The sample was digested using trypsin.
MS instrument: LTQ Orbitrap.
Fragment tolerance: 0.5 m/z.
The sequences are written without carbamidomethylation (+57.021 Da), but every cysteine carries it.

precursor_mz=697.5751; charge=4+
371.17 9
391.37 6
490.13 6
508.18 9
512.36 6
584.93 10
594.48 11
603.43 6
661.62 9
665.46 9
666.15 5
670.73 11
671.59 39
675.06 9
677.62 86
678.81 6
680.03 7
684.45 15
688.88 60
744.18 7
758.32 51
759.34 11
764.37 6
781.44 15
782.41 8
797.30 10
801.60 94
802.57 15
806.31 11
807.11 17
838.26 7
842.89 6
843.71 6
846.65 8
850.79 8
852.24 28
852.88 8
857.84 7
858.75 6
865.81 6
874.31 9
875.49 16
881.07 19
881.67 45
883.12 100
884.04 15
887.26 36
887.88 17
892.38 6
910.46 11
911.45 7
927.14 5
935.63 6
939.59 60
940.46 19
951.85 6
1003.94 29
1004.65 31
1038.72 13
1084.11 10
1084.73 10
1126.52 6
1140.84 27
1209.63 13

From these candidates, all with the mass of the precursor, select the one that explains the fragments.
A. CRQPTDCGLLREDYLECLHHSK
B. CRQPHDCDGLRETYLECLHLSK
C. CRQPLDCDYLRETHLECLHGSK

A fits best. Count of matched b and y ions: 20 for A, 8 for B and 4 for C.

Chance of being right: 0.99
Labelled peaks: 371.17 = y3+, 391.37 = y6++, 508.18 = y4+, 512.36 = y8++, 603.43 = y5-H2O+, 677.62 = y16+++, 758.32 = b6+, 759.34 = b6+ 13C, 764.37 = y6-NH3+, 781.44 = y6+, 782.41 = y6+ 13C, 801.60 = b13++, 852.24 = b20+++, 883.12 = b14++, 892.38 = y7-H2O+, 910.46 = y7+, 911.45 = y7+ 13C, 935.63 = y15++, 939.59 = b15++, 1003.94 = b16++, 1084.11 = b17++, 1140.84 = b18++